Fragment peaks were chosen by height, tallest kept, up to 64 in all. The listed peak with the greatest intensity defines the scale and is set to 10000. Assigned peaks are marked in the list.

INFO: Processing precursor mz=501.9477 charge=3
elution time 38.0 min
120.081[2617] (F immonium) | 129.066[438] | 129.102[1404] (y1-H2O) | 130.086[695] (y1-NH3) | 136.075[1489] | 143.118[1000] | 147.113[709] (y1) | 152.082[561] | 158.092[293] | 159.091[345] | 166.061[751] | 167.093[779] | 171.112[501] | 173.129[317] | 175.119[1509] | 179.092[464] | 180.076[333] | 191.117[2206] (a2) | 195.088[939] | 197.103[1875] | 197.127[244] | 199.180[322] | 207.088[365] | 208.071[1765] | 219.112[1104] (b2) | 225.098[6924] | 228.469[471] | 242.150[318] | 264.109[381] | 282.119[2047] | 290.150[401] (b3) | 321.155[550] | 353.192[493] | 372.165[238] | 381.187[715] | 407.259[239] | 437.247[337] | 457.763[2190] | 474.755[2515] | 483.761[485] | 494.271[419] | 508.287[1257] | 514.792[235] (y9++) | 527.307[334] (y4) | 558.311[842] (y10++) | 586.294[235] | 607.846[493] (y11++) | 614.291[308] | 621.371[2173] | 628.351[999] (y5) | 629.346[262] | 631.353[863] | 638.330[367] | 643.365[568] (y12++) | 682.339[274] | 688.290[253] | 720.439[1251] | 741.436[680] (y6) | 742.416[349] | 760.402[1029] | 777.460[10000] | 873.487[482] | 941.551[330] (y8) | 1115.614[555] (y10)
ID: AFAVSSSLITHSRK (confident)
Mods: none | Chemical formula: C66H110N20O20 | Monoisotopic mass: 1502.8205 Da | Cleavages seen: 9 of 13 | Protein match: Myoneurin (MYNN, Q9NPC7) | Observed mass: 1502.821 Da

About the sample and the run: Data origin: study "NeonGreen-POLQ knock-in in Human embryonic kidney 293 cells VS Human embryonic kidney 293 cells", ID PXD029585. organism=Homo sapiens. Sample conditions: strain: HEK-293T; material: nuclear extract; extract: mNeonGreen-Trap immunoprecipitation. Digested with trypsin. Run on Orbitrap Exploris 480, fragmented with HCD.